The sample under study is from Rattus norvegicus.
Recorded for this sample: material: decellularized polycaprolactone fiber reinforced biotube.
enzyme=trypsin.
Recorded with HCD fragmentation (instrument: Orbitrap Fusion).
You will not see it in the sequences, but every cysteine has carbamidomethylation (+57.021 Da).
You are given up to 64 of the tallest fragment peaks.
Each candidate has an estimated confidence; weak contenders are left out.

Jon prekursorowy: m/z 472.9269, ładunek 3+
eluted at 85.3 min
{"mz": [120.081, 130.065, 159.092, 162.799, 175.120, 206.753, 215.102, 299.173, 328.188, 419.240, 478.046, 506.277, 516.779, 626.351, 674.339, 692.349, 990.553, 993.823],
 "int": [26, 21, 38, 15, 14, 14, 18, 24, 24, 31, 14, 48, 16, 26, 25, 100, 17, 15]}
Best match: VDIVQAVWSPFR (99%)
Modifications: none; Chemical formula: C67H101N17O17; Mass error: +1.9 ppm; Cleavages seen: 7 of 11; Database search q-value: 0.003; Species: Rattus norvegicus; Precursor neutral mass: 1415.759 Da
Explained peaks:
120.081  imm F
159.092  imm W
175.120  y1
215.102  b2
299.173  internal VQA
328.188  b3
419.240  y3
506.277  y4
626.351  b6
674.339  y5-18
692.349  y5